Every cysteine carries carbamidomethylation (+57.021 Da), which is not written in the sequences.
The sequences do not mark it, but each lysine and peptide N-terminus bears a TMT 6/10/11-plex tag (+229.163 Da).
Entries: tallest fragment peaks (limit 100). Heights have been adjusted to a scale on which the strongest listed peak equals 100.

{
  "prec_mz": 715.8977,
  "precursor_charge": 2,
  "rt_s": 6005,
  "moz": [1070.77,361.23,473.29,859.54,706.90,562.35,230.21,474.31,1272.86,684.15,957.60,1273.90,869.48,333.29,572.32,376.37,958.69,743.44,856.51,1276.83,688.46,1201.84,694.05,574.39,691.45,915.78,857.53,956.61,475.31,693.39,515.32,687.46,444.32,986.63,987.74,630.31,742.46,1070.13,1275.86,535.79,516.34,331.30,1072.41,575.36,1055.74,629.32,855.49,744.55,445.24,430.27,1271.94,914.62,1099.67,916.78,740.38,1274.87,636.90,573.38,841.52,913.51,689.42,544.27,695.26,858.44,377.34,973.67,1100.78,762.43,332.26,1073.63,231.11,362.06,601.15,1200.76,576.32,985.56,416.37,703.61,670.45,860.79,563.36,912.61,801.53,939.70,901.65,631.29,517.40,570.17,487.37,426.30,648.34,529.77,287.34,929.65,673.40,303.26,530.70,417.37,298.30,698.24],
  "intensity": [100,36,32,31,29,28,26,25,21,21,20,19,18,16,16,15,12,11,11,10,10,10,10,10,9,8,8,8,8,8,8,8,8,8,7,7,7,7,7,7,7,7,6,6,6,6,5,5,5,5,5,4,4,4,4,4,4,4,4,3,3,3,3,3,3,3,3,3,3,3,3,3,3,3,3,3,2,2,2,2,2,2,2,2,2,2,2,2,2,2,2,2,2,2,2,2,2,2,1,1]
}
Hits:
- MPNPAEWK [very strong]
Precursor mass error: +1.0 ppm; Share of listed intensity explained: 40%; From protein: Carbohydrate-binding family 6 protein (PAPYR_5416, A0ABQ8UME9); Species: Paratrimastix pyriformis; Neutral mass: 1429.781 Da; Residues the ladder does not order: none
Assignments: 376.37 (y1), 562.35 (y2), 691.45 (y3), 762.43 (y4), 859.54 (y5), 973.67 (y6), 1070.77 (y7), 535.79 (y7++), 361.23 (b1), 572.32 (b3), 740.38 (b5), 869.48 (b6), 956.61 (y6-NH3), 333.29 (a1), 706.90 (p-H2O++), 362.06 (b1 M+1), 377.34 (y1 M+1), 563.36 (y2 M+1), 573.38 (b3 M+1)

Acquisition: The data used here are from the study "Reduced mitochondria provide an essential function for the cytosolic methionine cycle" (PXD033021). The sample is from Paratrimastix pyriformis. Recorded for this sample: material: cells; tmt channels: differential centrifugation subcellular fractions (LOPIT). Protease: trypsin. MS instrument: Orbitrap Fusion | fragmentation: CID. Fragment m/z values are accurate only to about 0.5.